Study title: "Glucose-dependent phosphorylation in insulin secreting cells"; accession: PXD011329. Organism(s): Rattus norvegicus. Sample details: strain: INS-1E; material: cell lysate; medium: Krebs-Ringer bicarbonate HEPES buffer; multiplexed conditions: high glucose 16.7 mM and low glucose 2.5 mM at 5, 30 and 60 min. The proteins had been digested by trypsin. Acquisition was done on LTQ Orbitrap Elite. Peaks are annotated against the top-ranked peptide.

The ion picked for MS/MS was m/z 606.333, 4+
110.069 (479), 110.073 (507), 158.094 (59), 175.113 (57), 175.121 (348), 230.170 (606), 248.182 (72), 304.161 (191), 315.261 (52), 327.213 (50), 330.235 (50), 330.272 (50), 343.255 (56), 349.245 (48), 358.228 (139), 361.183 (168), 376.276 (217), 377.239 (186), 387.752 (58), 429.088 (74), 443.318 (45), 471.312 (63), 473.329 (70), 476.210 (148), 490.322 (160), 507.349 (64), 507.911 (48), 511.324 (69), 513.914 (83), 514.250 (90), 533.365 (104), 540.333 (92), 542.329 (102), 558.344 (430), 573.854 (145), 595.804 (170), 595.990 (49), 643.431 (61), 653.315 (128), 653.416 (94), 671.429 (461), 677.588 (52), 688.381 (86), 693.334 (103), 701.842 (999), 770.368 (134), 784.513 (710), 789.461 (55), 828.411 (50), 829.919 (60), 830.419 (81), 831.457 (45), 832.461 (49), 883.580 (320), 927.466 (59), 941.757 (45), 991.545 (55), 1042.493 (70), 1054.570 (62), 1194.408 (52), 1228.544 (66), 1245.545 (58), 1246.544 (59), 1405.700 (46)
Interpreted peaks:
  701.842 y10^2
  784.513 b5
  230.170 tag ion
  110.073 Imm-H
  671.429 b4
  558.344 b3
  175.121 y1
  883.580 b6
  595.804 y8^2
  361.183 y3
  476.210 y4
  358.228 b1
  770.368 y11^2
  653.315 y9^2
  693.334 y10-NH3^2
  653.416 b4-H2O
  540.333 b3-H2O
  514.250 y11^3 iso1
  513.914 y11^3
  471.312 b2
  643.431 a4
  158.094 y1-NH3
  927.466 PDK(+229.16)NQD internal
  330.235 a1
  443.318 a2
Best match: (+229.16)-QLSILVHPDK(+229.16)NQDDADR (confidence 0.99)
Chemical formula: C98[13C]8H174N28[15N]2O34; Calculated monoisotopic mass: 2421.3018 Da; Share of listed intensity explained: 64%; Cleavages seen: 12 of 16; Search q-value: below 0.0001; Taxon: Rattus norvegicus